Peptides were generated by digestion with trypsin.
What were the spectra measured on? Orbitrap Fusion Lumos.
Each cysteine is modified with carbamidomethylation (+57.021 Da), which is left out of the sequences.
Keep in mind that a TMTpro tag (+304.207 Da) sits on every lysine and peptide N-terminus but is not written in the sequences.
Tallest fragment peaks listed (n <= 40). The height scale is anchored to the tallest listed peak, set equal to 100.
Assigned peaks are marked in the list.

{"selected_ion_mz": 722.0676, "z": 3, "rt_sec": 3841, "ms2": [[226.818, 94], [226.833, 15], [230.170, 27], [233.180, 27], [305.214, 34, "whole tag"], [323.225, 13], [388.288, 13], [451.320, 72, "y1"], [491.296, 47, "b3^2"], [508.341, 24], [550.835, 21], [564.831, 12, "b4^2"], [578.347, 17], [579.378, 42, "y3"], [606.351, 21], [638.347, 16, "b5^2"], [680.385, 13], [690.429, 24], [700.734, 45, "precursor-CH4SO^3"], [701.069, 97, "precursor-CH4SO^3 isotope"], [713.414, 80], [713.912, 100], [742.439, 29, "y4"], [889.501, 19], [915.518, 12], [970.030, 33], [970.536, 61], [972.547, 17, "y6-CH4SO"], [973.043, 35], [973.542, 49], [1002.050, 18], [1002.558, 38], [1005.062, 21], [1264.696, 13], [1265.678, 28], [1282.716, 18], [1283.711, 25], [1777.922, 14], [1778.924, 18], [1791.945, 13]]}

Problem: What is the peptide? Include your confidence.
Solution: EKDFM[Oxidation]FYGAK (prob. 99%)

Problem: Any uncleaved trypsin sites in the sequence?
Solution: The peptide has 1, after K2.

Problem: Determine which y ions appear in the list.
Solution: y1, y3 and y4.